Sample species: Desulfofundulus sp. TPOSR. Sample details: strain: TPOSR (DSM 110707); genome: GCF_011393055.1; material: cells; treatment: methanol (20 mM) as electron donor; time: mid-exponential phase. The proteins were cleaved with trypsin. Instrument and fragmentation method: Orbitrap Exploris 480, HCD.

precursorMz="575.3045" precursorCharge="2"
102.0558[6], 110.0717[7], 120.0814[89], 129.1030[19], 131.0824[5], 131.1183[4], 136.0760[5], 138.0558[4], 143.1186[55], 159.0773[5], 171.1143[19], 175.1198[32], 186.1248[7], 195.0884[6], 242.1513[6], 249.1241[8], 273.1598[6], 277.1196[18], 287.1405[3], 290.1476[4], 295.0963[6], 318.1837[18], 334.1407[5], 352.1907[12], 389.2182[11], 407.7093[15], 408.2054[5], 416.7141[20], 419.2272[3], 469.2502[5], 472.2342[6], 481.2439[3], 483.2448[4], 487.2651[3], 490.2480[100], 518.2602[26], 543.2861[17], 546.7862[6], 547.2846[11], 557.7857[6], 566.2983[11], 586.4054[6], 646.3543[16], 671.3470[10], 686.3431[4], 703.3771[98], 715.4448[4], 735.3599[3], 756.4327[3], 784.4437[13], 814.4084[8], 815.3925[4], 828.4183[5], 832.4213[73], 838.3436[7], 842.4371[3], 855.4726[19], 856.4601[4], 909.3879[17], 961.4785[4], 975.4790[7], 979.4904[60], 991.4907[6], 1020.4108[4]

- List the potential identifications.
  GLFEGKEVDR
Estimated confidence: 0.99
Not ruled out: none

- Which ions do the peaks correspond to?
  490.2480,y8^2
703.3771,y6
120.0814,imm. F
832.4213,y7
979.4904,y8
143.1186,a2
175.1198,y1
518.2602,y4
416.7141,y7^2
171.1143,b2
277.1196,FE internal
318.1837,b3
646.3543,y5
407.7093,y7-18^2
352.1907,y6^2
566.2983,precursor-18^2
389.2182,y3
249.1241,FE-28 internal
814.4084,y7-18
975.4790,b9
186.1248,GK internal
546.7862,y9^2
102.0558,imm. E
408.2054,y7-17^2
334.1407,FEG internal
290.1476,y2
815.3925,y7-17
961.4785,y8-18
686.3431,y6-17
842.4371,b8-18
481.2439,y8-18^2

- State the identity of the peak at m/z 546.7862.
  Peak at m/z 546.7862, assigned y9^2: the last 9 residues (LFEGKEVDR), charge 2+.

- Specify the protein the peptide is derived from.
  Methyltransferase (GFC01_17405, A0A6N7IXV1, Desulfofundulus thermobenzoicus), residues 9 to 18; the same sequence is also encoded elsewhere (other genes: 1).

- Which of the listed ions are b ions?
  b2, b3 and b9.